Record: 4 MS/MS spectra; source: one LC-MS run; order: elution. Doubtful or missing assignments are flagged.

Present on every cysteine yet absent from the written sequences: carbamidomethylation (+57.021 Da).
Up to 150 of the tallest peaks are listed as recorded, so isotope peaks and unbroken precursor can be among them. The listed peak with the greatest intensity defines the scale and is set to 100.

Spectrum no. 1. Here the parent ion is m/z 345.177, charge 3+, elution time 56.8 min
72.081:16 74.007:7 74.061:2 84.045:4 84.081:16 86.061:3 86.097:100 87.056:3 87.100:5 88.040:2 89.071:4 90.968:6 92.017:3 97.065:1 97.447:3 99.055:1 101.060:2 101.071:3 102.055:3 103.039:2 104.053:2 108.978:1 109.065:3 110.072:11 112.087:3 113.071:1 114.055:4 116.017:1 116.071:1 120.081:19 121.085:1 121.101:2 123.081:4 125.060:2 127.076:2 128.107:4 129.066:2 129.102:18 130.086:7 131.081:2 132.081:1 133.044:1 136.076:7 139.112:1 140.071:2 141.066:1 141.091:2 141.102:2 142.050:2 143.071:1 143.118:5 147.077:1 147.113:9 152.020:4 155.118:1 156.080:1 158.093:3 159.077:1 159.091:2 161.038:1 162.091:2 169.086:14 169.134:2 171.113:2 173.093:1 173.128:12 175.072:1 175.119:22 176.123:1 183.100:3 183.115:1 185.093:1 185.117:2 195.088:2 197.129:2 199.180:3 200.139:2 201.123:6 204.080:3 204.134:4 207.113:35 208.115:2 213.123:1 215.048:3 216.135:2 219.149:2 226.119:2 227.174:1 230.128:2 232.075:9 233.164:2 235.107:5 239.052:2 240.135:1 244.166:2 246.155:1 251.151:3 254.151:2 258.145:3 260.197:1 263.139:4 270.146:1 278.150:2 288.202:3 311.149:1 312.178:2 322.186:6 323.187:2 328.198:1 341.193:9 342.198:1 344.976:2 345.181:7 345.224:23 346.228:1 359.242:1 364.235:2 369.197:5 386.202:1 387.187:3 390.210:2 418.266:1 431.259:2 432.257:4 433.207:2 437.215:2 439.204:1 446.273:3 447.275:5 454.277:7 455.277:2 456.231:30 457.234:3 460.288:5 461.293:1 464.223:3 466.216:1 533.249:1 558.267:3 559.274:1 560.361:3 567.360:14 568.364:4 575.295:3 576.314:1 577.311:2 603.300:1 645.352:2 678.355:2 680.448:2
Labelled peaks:
ion	m/z
Imm-V	72.081
y1^2+	74.061
Imm-E-18	84.045
Imm-K-17	84.081
Imm-N	87.056
Imm-E	102.055
y1-18	129.102
y1-17	130.086
y2^2+	131.081
y1	147.113
b2-18	185.093
Interpretation: TTNVVEENK
Posterior probability: 25%
Other contenders: another sequence or form (75%)

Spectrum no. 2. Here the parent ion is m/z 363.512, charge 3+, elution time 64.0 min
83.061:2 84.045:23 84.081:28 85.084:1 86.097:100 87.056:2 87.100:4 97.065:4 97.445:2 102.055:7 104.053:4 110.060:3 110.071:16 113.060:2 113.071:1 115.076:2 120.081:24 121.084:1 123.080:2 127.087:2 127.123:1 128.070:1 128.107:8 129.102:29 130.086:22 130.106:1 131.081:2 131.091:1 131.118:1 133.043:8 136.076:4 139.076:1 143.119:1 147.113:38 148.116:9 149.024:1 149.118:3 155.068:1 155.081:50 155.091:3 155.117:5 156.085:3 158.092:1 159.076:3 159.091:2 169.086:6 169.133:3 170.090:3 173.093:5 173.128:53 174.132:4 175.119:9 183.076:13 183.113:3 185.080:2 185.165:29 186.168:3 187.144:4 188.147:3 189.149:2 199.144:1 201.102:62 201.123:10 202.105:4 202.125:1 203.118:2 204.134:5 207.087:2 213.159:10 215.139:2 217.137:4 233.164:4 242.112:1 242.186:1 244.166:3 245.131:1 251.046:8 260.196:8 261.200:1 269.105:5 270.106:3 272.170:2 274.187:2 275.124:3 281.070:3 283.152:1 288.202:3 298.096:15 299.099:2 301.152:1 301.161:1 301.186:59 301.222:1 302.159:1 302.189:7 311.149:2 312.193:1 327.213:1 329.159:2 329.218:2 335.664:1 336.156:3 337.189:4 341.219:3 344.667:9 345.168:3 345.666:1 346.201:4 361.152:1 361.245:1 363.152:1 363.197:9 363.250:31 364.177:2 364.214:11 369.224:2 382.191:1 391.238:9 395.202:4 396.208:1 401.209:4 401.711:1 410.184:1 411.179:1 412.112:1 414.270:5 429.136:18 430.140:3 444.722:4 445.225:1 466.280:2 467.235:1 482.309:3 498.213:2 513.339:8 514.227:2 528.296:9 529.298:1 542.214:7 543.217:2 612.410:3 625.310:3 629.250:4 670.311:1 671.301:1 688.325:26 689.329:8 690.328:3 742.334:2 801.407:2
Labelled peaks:
ion	m/z
Imm-E-18	84.045
Imm-K-17	84.081
Imm-K-17 isotope	85.084
Imm-L/I	86.097
Imm-L/I isotope	87.100
a1	102.055
Imm-M	104.053
Imm-H	110.071
y1-18	129.102
y1-17	130.086
y1-18 isotope	130.106
y1-17 isotope	131.091
Imm-C(cam)	133.043
y1	147.113
y1 isotope	148.116
a2	173.093
b2-18	183.076
y2-18	242.186
y2	260.196
y2 isotope	261.200
y5-17^2+	336.156
y5^2+	344.667
y5^2+ isotope	345.168
y5^2+ 2nd isotope	345.666
internal SIC	361.152
internal HML	382.191
y3	391.238
internal ICH	411.179
internal CHM	429.136
internal CHM isotope	430.140
y7^2+	444.722
y7^2+ isotope	445.225
internal SICH	498.213
y4	528.296
y4 isotope	529.298
y5-17	671.301
y5	688.325
y5 isotope	689.329
y5 2nd isotope	690.328
y6	801.407
Interpretation: EASICHMLK
Posterior probability: 99%
Order taken from the database: E1-A2

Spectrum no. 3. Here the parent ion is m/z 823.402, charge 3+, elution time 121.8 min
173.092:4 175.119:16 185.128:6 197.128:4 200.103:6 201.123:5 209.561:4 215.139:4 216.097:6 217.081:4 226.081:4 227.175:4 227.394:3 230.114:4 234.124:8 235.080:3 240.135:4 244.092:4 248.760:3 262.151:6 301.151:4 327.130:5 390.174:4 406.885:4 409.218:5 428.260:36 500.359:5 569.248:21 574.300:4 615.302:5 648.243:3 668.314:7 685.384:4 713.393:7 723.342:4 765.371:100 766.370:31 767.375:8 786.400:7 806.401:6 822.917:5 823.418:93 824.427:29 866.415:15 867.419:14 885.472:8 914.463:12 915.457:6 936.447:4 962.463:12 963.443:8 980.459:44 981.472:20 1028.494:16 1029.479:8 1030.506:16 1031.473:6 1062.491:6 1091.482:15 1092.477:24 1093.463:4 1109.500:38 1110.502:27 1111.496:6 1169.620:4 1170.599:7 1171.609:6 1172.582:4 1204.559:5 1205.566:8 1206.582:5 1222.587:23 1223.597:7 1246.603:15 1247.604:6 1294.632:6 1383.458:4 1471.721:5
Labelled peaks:
ion	m/z
internal AT	173.092
y1	175.119
internal AI	185.128
internal PV	197.128
b3	200.103
internal NT	216.097
internal TD	217.081
internal EN-18	226.081
internal EN	244.092
y2	262.151
b4	301.151
internal QNF	390.174
y3	409.218
y4	569.248
b12-17^2+	615.302
y5	668.314
y6	765.371
y6 isotope	766.370
y6 2nd isotope	767.375
b8	786.400
y7	866.415
y7 isotope	867.419
b9	914.463
y8-18	962.463
y8-17	963.443
y8	980.459
b10	1028.494
y9-18	1091.482
y9-17	1092.477
y9	1109.500
y9 isotope	1110.502
y9 2nd isotope	1111.496
y10-17	1205.566
y10	1222.587
y10 isotope	1223.597
b12	1246.603
b12 isotope	1247.604
b14-17	1471.721
Interpretation: GAATDEKLQNFAIENTPVCFSR
Posterior probability: 99%
Order taken from the database: G1-A3, D5-L8, F11-A12

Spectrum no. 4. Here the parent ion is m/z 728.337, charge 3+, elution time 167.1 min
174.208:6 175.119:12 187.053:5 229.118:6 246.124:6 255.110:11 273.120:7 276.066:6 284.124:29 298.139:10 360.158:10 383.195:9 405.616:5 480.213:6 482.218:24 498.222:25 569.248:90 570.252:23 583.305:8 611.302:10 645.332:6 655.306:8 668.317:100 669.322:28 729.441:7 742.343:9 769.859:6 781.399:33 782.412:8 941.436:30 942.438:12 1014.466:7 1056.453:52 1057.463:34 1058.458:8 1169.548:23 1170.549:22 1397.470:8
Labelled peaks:
ion	m/z
y1	175.119
internal DL	229.118
b3-18	255.110
b3	273.120
internal DC	276.066
internal PAD	284.124
internal DLM	360.158
internal PADV	383.195
y3	482.218
internal PADVD	498.222
y4	569.248
y4 isotope	570.252
internal PADVDL	611.302
b7	655.306
y5	668.317
y5 isotope	669.322
y6	781.399
y7	941.436
y7 isotope	942.438
b10	1014.466
y8	1056.453
y8 isotope	1057.463
y8 2nd isotope	1058.458
y9	1169.548
y9 isotope	1170.549
Interpretation: GSQPADVDLMIDCLVSCFR
Posterior probability: 99%
Order taken from the database: G1-Q3, P4-V7, D8-M10, C17-F18

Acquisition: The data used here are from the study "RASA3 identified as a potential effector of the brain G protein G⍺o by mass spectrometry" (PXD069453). Sample: Mus musculus. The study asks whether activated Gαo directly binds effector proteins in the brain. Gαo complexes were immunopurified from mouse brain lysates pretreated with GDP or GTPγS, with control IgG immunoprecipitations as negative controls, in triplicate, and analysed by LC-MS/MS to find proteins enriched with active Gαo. Experimental condition: material: whole brain lysate immunoprecipitate; treatment: anti-Gαo IP, GDP; dose: 100 µM nucleotide; extract: gel plug in-gel tryptic digest. Protease for the digest: trypsin. Spectra from Q Exactive Plus, fragmentation method HCD.